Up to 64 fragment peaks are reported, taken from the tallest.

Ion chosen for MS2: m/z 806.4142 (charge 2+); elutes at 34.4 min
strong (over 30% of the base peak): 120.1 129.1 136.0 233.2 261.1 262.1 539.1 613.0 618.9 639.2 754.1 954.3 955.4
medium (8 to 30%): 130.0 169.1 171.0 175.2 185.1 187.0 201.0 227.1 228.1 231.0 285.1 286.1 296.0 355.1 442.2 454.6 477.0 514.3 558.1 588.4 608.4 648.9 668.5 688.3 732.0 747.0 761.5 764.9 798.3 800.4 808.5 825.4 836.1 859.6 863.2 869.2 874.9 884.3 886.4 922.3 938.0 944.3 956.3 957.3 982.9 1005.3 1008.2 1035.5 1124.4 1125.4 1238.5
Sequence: FLLNGISIDGMEFR (99%)
Mods: none | Elemental formula: C73H114N18O21S | Precursor error: +0.7 ppm | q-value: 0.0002 | Measured neutral mass: 1610.814 Da | Order taken from the database: F1-L2, G5-I6, S7-I8, G10-F13
Peak identities: y1 +R at 175.2; y5 at 639.2; y6 +D at 754.1; y8 +SI at 954.3; y10 +GI at 1124.4; y11 +N at 1238.5; b2 +FL at 261.1; a2 at 233.2; y8 iso1 at 955.4; y10 iso1 at 1125.4

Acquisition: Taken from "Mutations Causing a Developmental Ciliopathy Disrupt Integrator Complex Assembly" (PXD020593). The study's record names Drosophila melanogaster and Homo sapiens. Sample details: strain: S2. Proteins were proteolysed with trypsin. Spectra from Orbitrap Fusion. Expect fragment mass errors of up to 0.5 m/z.